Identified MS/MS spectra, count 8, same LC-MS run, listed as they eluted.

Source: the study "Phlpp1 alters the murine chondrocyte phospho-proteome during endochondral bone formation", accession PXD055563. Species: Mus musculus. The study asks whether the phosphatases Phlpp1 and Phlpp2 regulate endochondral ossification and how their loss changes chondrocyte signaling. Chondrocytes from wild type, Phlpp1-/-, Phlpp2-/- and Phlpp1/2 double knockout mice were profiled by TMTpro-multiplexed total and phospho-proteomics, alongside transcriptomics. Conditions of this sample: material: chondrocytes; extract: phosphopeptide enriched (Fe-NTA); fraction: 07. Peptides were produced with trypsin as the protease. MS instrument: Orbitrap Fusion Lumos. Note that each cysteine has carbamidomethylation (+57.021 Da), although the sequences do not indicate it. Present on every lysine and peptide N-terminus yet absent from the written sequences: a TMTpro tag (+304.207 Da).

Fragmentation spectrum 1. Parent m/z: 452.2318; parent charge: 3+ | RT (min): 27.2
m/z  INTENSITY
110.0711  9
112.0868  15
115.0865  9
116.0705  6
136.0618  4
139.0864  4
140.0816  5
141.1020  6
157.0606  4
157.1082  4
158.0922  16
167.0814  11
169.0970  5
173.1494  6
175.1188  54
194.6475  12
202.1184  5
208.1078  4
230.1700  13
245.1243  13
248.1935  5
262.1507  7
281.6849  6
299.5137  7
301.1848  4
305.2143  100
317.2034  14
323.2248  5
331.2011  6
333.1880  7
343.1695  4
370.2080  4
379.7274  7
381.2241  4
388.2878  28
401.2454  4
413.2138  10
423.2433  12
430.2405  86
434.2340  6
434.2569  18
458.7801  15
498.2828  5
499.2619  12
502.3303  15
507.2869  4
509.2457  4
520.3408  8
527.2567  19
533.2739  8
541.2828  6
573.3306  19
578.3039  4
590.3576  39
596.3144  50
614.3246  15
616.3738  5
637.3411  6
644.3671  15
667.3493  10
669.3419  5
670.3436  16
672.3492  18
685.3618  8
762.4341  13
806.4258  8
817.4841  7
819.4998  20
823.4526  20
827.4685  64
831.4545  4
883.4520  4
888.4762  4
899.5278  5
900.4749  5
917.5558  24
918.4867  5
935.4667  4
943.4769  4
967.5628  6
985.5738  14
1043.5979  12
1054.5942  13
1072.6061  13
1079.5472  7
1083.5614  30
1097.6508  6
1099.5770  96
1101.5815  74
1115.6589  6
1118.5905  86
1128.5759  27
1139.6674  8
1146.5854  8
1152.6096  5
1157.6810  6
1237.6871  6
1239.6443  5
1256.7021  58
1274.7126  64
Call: ERAPS[Phospho]PASR - high, 99%
Calculated mass: 1353.6727 Da
What each peak is:
112.0868: imm. R-NH3
157.1082: y1-H2O
158.0922: y1-NH3
175.1188: y1
245.1243: y2-NH3
262.1507: y2
305.2143: cleaved tag
331.2011: b3++
333.1880: y3
379.7274: b4++
413.2138: y4-NH3
430.2405: y4
434.2569: b1
498.2828: b7-H3PO4++
499.2619: y5-H3PO4
573.3306: b2-NH3
590.3576: b2
596.3144: y6-H3PO4
644.3671: b3-NH3
667.3493: y7-H3PO4
823.4526: y8-H3PO4
827.4685: b5-H3PO4

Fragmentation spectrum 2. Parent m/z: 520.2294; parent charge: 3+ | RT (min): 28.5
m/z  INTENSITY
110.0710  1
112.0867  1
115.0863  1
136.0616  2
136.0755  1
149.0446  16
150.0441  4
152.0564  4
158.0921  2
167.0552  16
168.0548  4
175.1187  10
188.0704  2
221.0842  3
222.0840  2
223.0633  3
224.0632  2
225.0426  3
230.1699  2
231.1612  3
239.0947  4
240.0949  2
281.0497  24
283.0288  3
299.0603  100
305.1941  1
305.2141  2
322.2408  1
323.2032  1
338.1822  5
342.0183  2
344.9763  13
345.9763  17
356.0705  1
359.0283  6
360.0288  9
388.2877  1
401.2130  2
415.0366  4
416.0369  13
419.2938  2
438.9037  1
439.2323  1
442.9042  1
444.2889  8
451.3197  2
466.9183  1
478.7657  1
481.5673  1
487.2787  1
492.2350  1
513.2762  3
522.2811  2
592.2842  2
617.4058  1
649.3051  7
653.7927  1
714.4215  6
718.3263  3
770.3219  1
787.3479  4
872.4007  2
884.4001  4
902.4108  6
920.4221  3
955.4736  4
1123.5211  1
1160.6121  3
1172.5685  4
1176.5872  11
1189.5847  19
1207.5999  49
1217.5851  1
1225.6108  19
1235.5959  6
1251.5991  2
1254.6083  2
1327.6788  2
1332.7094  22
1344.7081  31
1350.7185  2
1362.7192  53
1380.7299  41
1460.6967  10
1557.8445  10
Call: RPSS[Phospho]GNAS[Phospho]YR - fairly high, 85%
Calculated mass: 1557.6663 Da
What each peak is:
112.0867: imm. R-NH3
136.0755: imm. Y
158.0921: y1-NH3
175.1187: y1
231.1612: b1++
305.2141: cleaved tag
323.2032: b3++
338.1822: y2
478.7657: b7-H3PO4++
492.2350: b6++
592.2842: y5-H3PO4
617.4058: a3
649.3051: y6-H3PO4
714.4215: b4-H3PO4
1123.5211: b8-H3PO4

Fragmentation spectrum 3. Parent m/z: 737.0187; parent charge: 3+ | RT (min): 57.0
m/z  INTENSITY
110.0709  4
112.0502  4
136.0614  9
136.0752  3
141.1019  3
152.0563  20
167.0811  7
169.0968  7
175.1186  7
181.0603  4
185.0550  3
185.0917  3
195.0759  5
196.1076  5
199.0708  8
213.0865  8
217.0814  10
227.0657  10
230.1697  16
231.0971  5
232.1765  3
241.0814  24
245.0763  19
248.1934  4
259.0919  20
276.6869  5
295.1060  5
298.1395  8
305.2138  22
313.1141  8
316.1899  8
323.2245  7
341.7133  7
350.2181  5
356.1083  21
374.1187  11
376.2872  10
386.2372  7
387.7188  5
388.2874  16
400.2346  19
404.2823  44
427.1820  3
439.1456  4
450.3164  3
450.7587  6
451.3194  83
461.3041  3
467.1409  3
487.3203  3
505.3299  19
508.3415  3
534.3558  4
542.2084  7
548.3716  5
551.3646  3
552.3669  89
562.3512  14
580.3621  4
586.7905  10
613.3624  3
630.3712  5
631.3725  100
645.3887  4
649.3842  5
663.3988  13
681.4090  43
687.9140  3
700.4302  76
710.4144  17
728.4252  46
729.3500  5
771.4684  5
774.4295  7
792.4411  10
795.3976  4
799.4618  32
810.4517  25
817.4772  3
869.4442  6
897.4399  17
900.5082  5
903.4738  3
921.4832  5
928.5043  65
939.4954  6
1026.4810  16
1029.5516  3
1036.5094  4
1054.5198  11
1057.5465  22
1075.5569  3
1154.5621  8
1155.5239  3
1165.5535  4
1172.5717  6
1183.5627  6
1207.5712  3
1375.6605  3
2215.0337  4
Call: VTGS[Phospho]PAEEDEEETK - high, 99%
Calculated mass: 2208.0332 Da
What each peak is:
141.1019: PA-CO internal
169.0968: PA internal
213.0865: ET-H2O internal
217.0814: ED-CO internal
227.0657: ED-H2O internal
231.0971: ET internal
241.0814: EE-H2O internal
245.0763: ED internal
259.0919: EE internal
276.6869: y2++
298.1395: PAE internal
305.2138: cleaved tag
356.1083: EED-H2O internal
374.1187: EED internal
376.2872: a1
404.2823: b1
427.1820: PAEE internal
451.3194: y1
487.3203: b2-H2O
505.3299: b2
534.3558: a3
542.2084: PAEED internal
552.3669: y2
562.3512: b3
631.3725: b4-H3PO4
663.3988: y3-H2O
681.4090: y3
728.4252: b5-H3PO4
729.3500: b4
792.4411: y4-H2O
799.4618: b6-H3PO4
810.4517: y4
869.4442: a6
897.4399: b6
921.4832: y5-H2O
928.5043: b7-H3PO4
939.4954: y5
1026.4810: b7
1036.5094: y6-H2O
1054.5198: y6
1057.5465: b8-H3PO4
1155.5239: b8
1165.5535: y7-H2O
1172.5717: b9-H3PO4
1183.5627: y7

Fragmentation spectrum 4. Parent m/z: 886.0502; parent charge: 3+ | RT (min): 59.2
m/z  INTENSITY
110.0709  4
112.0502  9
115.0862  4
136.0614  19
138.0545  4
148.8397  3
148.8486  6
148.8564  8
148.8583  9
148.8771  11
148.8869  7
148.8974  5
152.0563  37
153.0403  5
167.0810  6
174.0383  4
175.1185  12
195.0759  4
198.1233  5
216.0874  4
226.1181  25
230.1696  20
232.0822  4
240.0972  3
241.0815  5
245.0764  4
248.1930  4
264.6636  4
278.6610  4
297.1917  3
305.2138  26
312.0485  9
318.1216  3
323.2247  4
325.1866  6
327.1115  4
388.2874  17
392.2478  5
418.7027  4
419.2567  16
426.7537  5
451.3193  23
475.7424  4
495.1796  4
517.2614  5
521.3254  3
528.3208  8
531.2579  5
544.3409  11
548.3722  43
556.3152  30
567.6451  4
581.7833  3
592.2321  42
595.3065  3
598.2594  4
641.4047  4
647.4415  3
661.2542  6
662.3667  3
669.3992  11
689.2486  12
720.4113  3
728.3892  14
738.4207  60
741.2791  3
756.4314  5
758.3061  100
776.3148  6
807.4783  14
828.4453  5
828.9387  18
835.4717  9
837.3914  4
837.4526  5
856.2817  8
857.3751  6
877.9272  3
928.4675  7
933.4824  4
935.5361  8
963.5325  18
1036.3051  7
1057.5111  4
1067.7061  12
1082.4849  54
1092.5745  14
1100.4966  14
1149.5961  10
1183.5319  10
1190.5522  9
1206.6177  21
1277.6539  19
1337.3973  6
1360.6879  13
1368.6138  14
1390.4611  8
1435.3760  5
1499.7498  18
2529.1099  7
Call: NHLS[Phospho]PQEGGATPQVPS[Phospho]PCCR - high, 99%
Calculated mass: 2655.1297 Da
What each peak is:
110.0709: imm. H
175.1185: y1
198.1233: PQ-CO internal
226.1181: PQ internal
278.6610: b2++
305.2138: cleaved tag
318.1216: y2-NH3
325.1866: PQV internal
418.7027: b4++
419.2567: b1
495.1796: y3
528.3208: a2
531.2579: b6++
556.3152: b2
592.2321: y4
641.4047: a3
661.2542: y5-H3PO4
669.3992: b3
738.4207: b4-H3PO4
758.3061: y6-H3PO4
835.4717: b5-H3PO4
856.2817: y6
857.3751: y7-H3PO4
963.5325: b6-H3PO4
1082.4849: y9-H3PO4
1092.5745: b7-H3PO4
1149.5961: b8-H3PO4
1183.5319: y10-H3PO4
1190.5522: b7
1206.6177: b9-H3PO4
1277.6539: b10-H3PO4
1368.6138: y13-H3PO4

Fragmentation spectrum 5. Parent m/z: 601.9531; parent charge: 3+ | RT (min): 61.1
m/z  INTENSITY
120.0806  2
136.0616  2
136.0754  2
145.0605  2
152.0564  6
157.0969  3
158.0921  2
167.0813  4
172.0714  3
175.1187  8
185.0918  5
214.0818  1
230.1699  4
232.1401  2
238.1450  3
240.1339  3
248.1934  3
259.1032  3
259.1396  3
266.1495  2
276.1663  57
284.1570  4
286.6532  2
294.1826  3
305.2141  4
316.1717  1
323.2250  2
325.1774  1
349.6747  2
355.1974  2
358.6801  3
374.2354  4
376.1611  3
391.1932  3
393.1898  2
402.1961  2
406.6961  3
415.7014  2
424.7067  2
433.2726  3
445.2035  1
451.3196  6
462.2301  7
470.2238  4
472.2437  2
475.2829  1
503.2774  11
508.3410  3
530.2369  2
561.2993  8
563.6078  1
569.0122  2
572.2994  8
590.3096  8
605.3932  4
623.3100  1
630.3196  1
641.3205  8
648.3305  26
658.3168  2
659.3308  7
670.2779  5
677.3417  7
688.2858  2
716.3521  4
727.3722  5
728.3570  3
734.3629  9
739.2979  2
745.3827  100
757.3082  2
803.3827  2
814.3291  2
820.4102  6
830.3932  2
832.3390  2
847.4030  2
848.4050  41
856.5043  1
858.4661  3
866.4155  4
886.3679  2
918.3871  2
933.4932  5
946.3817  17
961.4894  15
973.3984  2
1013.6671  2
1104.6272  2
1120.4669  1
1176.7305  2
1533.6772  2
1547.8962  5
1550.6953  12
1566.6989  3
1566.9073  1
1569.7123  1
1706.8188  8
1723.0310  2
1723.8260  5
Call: S[Phospho]ESSGNLPSVADTR - fairly high, 95%
Calculated mass: 1802.8372 Da
What each peak is:
145.0605: SG internal
157.0969: PS-CO internal
158.0921: y1-NH3
167.0813: PS-H2O internal
172.0714: GN internal
175.1187: y1
185.0918: PS internal
259.1032: SGN internal
259.1396: y2-NH3
276.1663: y2
305.2141: cleaved tag
355.1974: PSVA internal
391.1932: y3
445.2035: y4-NH3
462.2301: y4
470.2238: PSVAD internal
503.2774: b2-H3PO4
561.2993: y5
590.3096: b3-H3PO4
630.3196: y6-H2O
648.3305: y6
670.2779: b3-H2O
677.3417: b4-H3PO4
688.2858: b3
727.3722: y7-H2O
728.3570: y7-NH3
734.3629: b5-H3PO4
745.3827: y7
757.3082: b4-H2O
814.3291: b5-H2O
832.3390: b5
848.4050: b6-H3PO4
858.4661: y8
918.3871: a6
946.3817: b6
961.4894: b7-H3PO4

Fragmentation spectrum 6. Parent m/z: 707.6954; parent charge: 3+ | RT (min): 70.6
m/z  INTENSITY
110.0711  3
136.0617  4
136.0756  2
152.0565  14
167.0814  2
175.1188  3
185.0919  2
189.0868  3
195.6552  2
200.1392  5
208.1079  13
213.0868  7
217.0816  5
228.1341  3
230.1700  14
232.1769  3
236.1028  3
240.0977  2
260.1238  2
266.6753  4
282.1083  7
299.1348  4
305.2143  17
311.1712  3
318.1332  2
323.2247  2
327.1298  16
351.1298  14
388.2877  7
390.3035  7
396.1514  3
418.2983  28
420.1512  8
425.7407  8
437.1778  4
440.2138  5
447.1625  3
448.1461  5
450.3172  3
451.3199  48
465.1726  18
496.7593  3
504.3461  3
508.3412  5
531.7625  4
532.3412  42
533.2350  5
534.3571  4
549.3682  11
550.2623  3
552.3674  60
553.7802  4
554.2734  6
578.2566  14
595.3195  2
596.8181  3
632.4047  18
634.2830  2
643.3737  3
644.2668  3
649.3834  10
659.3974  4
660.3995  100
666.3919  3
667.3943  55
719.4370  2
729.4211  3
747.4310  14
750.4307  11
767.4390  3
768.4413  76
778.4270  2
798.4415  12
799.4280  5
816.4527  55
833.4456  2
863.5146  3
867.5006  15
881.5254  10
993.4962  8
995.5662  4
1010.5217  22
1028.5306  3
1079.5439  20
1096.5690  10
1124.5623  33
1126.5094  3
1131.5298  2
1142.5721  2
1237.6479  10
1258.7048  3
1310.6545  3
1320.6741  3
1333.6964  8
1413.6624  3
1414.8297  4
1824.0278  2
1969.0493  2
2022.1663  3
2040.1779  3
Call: LNQSS[Phospho]PDNLTDTK - high, 99%
Calculated mass: 2120.0648 Da
What each peak is:
185.0919: PD-CO internal
189.0868: TD-CO internal
200.1392: NL-CO internal
213.0868: PD internal
217.0816: TD internal
228.1341: NL internal
305.2143: cleaved tag
327.1298: PDN internal
390.3035: a1
418.2983: b1
440.2138: PDNL internal
451.3199: y1
504.3461: a2
532.3412: b2
534.3571: y2-H2O
552.3674: y2
595.3195: y8-H2O++
632.4047: a3
643.3737: b3-NH3
649.3834: y3-H2O
660.3995: b3
667.3943: y3
719.4370: a4
729.4211: b4-H2O
747.4310: b4
750.4307: y4-H2O
768.4413: y4
816.4527: b5-H3PO4
863.5146: y5-H2O
881.5254: y5
995.5662: y6
1028.5306: b7-H3PO4
1126.5094: b7
1142.5721: b8-H3PO4

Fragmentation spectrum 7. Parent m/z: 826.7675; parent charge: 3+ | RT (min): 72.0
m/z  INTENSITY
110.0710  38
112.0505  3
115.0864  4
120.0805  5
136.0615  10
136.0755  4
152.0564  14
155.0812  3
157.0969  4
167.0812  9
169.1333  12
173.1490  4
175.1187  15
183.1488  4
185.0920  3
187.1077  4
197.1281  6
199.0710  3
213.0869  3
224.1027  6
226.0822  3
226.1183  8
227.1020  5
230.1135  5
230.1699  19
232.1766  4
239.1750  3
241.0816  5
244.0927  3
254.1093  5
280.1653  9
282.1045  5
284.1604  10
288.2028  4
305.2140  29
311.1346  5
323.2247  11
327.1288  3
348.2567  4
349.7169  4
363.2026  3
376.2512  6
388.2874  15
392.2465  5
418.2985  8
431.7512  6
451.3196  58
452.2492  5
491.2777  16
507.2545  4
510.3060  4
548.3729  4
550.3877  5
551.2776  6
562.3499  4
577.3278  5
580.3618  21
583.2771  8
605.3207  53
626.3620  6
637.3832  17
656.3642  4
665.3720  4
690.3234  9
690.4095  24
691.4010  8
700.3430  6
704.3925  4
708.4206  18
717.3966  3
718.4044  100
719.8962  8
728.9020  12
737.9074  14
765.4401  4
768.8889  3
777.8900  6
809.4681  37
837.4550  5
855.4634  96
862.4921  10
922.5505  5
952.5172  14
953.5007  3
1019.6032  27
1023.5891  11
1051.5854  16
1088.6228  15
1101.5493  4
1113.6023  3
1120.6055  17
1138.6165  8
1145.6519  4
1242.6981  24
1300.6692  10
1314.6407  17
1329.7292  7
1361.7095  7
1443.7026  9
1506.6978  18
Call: ADNLHPVSPGS[Phospho]PLTQEK - high, 99%
Calculated mass: 2477.2812 Da
What each peak is:
110.0710: imm. H
155.0812: PG internal
157.0969: SP-CO internal
167.0812: SP-H2O internal
169.1333: PV-CO internal
185.0920: SP internal
187.1077: VS internal
197.1281: PV internal
230.1135: TQ internal
284.1604: PVS internal
305.2140: cleaved tag
348.2567: a1
376.2512: b1
451.3196: y1
491.2777: b2
510.3060: y6++
562.3499: y2-H2O
577.3278: a3
580.3618: y2
605.3207: b3
665.3720: y10-H3PO4++
690.4095: y3-H2O
708.4206: y3
718.4044: b4
809.4681: y4
837.4550: b5-H2O
855.4634: b5
922.5505: y5
952.5172: b6
1019.6032: y6
1023.5891: a7
1051.5854: b7
1088.6228: y7-H3PO4
1120.6055: b8-H2O
1138.6165: b8
1145.6519: y8-H3PO4
1242.6981: y9-H3PO4
1329.7292: y10-H3PO4
1361.7095: b11-H3PO4

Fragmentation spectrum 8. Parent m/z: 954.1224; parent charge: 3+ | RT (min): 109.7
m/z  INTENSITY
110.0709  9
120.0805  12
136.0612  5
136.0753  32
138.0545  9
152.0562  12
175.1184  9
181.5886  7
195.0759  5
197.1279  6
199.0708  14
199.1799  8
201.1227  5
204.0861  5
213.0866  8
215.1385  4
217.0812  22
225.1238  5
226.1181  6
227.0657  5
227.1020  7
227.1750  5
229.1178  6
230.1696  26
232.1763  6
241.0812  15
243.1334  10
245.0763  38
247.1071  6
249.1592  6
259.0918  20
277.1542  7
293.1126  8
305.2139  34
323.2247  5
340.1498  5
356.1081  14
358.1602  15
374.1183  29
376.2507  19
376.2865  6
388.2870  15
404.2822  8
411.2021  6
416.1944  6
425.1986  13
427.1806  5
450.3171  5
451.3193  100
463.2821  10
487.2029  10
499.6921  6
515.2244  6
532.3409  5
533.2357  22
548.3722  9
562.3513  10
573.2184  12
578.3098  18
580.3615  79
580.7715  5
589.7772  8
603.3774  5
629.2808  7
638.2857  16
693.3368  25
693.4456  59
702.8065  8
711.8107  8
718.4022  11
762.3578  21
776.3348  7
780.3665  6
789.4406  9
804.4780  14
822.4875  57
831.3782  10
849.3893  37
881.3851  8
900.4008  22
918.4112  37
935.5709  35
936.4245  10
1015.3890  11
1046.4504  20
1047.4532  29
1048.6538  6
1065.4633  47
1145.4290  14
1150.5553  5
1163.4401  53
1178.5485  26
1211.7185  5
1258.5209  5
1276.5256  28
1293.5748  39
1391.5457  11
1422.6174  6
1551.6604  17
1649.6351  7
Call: ASDDSS[Phospho]SELDEEYLIELEK - fairly high, 85%; or ASDDS[Phospho]SSELDEEYLIELEK - very low, 15%
The peaks do not settle the modification site.
Calculated mass: 2859.3448 Da
What each peak is for the first candidate:
136.0753: imm. Y
199.0708: SE-H2O internal
199.1799: LI-CO internal
201.1227: LD-CO internal
215.1385: EL-CO internal
217.0812: SE internal
225.1238: EL-H2O internal
227.0657: DE-H2O internal
227.1750: LI internal
229.1178: LD internal
241.0812: EE-H2O internal
243.1334: EL internal
245.0763: DE internal
249.1592: YL-CO internal
259.0918: EE internal
277.1542: YL internal
293.1126: EY internal
305.2139: cleaved tag
340.1498: ELD-H2O internal
356.1081: DEE-H2O internal
358.1602: ELD internal
374.1183: DEE internal
376.2507: b1
451.3193: y1
463.2821: b2
487.2029: ELDE internal
562.3513: y2-H2O
578.3098: b3
580.3615: y2
693.3368: b4
693.4456: y3
762.3578: b5-H2O
780.3665: b5
804.4780: y4-H2O
822.4875: y4
849.3893: b6-H3PO4
935.5709: y5
936.4245: b7-H3PO4
1048.6538: y6
1065.4633: b8-H3PO4
1145.4290: b8-H2O
1150.5553: y17-H3PO4++
1163.4401: b8
1178.5485: b9-H3PO4
1211.7185: y7
1258.5209: b9-H2O
1276.5256: b9
1293.5748: b10-H3PO4
1391.5457: b10
1422.6174: b11-H3PO4
1551.6604: b12-H3PO4
1649.6351: b12